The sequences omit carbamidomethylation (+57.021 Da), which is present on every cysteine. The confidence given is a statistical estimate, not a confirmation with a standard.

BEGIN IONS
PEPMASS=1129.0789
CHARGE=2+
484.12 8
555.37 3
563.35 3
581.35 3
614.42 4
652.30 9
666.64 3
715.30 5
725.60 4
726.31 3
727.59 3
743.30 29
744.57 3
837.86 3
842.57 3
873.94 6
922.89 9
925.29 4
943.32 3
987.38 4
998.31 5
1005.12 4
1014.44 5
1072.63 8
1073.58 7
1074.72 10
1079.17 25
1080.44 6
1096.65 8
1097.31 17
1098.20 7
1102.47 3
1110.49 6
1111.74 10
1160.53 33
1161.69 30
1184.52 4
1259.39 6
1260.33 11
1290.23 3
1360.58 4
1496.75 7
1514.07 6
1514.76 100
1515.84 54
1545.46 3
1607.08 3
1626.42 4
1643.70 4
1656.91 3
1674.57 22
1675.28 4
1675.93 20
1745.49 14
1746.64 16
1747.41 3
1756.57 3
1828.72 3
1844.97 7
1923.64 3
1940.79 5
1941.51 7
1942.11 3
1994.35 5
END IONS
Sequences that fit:
- VALEVACPGTVSCADILALAAR 99%
Chemical formula: C96H165N27O31S2
Theoretical neutral mass: 2256.1606 Da
Error: -7.7 ppm
Intensity explained: 64%
Backbone bonds with an ion: 13 of 21
Fragment ions: 614.42 is y6, 727.59 is y7, 842.57 is y8, 1160.53 is y11, 1360.58 is y13, 1514.76 is y15, 1674.57 is y16, 837.86 is y16^2, 1745.49 is y17, 1844.97 is y18, 922.89 is y18^2, 987.38 is y19^2, 743.30 is b7, 998.31 is b10, 1097.31 is b11, 1184.52 is b12, 1643.70 is b16, 1940.79 is b19, 1496.75 is y15-H2O, 555.37 is a6, 715.30 is a7, 484.12 is y5-NH3 or a5, 1098.20 is b11+i, 1161.69 is y11+i, 1515.84 is y15+i, 1746.64 is y17+i

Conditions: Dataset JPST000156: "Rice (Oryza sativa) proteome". The sample comes from Oryza sativa. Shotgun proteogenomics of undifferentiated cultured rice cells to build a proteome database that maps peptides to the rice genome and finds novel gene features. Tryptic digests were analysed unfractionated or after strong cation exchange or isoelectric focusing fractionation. Conditions of this sample: material: undifferentiated cultured cells; extract: tryptic digest; fraction: IEF fraction 1. Digestion of the proteins employed trypsin. Instrument for these spectra: LTQ Orbitrap. Fragment masses are of low resolution, good to about 0.5 m/z.